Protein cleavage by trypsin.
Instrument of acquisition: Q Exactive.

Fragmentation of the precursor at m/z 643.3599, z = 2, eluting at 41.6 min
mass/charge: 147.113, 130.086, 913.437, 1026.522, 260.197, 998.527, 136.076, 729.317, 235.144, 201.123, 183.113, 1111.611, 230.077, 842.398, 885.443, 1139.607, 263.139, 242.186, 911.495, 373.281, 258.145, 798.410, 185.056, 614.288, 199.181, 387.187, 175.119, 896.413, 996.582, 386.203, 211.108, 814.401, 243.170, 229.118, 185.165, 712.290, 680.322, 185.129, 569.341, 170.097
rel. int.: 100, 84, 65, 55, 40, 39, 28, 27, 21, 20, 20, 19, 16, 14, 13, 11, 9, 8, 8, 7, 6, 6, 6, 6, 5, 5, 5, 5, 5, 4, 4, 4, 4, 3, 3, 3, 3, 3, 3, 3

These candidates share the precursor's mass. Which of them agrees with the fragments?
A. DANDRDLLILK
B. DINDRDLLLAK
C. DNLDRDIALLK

DNLDRDIALLK, choice C. The b and y ions that match come to 6 for A, 6 for B and 10 for C.

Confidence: almost certain, 98%
Identified fragments:
130.09  y1-NH3
147.11  y1
185.13  int IA
201.12  int LD-CO
229.12  int LD
230.08  b2
242.19  y2-H2O
243.17  y2-NH3
260.20  y2
373.28  y3
614.29  b5
712.29  b6-NH3
729.32  b6
814.40  a7
842.40  b7
885.44  a8
896.41  b8-NH3
913.44  b8
998.53  a9
1026.52  b9
1111.61  a10
1139.61  b10